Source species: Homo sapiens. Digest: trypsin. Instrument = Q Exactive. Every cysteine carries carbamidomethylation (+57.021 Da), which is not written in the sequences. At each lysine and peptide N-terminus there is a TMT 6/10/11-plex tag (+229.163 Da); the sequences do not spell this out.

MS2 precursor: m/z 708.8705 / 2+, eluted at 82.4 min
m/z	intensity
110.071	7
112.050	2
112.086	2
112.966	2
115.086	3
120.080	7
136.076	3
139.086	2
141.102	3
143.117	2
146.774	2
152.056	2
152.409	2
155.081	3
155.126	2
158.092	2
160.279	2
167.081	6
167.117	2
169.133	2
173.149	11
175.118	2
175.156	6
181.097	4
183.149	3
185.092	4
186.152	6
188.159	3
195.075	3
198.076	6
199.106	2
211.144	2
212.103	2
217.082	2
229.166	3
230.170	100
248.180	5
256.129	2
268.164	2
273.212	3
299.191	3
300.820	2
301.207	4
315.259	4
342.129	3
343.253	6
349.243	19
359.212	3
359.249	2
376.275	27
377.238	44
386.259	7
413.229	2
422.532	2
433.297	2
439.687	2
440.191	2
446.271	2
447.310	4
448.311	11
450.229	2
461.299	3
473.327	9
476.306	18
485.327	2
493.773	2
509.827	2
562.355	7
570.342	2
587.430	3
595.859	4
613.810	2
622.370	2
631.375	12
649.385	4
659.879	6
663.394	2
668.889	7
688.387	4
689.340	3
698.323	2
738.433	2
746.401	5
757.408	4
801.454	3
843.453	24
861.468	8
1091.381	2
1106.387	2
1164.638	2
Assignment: FVPDS(ph)WK - 99%
Mods: phosphorylation on S5
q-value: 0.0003
Protein: MARVEL domain-containing protein 2 (MARVELD2, Q8N4S9)
Order not shown by the fragments: P3-D4
Explained peaks: 120.080 F immonium, 230.170 tag ion, 349.243 a1, 359.249 y1-NH3, 376.275 y1, 377.238 b1, 448.311 a2, 476.306 b2, 562.355 y2, 631.375 y3-H3PO4, 659.879 precursor-H3PO4²⁺, 688.387 b4, 746.401 y4-H3PO4, 757.408 b5-H3PO4, 843.453 y5-H3PO4